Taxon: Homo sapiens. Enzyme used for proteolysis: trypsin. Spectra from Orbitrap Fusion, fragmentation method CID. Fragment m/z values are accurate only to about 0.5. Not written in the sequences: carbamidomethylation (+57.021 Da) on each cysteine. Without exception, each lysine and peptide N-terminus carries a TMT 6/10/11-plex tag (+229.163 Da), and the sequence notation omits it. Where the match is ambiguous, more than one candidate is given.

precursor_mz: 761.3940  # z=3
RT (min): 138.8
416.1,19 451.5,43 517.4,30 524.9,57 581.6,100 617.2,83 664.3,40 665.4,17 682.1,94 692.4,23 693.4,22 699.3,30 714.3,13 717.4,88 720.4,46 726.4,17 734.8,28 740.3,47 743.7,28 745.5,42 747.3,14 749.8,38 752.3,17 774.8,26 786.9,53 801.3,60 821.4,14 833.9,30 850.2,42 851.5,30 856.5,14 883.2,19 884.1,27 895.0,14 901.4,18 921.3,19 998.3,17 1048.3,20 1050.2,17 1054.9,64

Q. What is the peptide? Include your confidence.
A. NDATAQAFLAEASVM[Oxidation]TQLR
Reliability: near certain, 99%
Runners-up: none close

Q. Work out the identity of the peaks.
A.
m/z 416.1: y3
m/z 517.4: y4
m/z 664.3: y5
m/z 850.2: y7
m/z 921.3: y8
m/z 901.4: b7
m/z 581.6: b9++
m/z 617.2: b10++
m/z 998.3: b17++
m/z 1054.9: b18++
m/z 665.4: y5 iso1

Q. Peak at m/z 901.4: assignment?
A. That peak, m/z 901.4, is b7: the first 7 residues (NDATAQA), charge 1+.

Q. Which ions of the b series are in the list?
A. b7, b9, b10, b17 and b18.

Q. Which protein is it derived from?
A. Tyrosine-protein kinase CSK (CSK, P41240), residues 226 to 244.

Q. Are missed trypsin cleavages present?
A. None present.